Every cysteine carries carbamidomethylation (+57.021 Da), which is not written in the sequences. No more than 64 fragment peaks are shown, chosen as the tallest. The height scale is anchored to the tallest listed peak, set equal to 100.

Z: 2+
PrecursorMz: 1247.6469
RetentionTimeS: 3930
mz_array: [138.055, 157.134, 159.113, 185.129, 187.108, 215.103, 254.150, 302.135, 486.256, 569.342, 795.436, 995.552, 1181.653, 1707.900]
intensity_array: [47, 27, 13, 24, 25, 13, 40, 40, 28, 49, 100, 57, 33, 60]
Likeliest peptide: AISVDVSDPDNSLSVSIPEPSPLR (0.90)
Molecular formula: C107H176N28O40
Theoretical neutral mass: 2493.2599 Da
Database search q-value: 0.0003
From protein: Aggrecan core protein (ACAN, F7C3C6)
Neutral mass: 2493.279 Da
Stretches of unproven order: A1-I2, S3-D5, V6-D8, P9-L13, S14-V15, S16-I17, P18-E19, P20-R24
Fragment annotation:
157.134,a2
159.113,internal SV-CO
185.129,b2
187.108,internal SV
215.103,internal VD
254.150,b3-H2O
302.135,internal SVD
486.256,b5
569.342,y5
795.436,y7
995.552,y9
1181.653,y11
1707.900,y16

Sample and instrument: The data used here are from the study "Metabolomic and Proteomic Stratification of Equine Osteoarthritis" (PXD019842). The material is from Equus caballus. The sample: material: synovial fluid; extract: ProteoMiner depleted. Cleaved with trypsin. These spectra were measured on Q Exactive.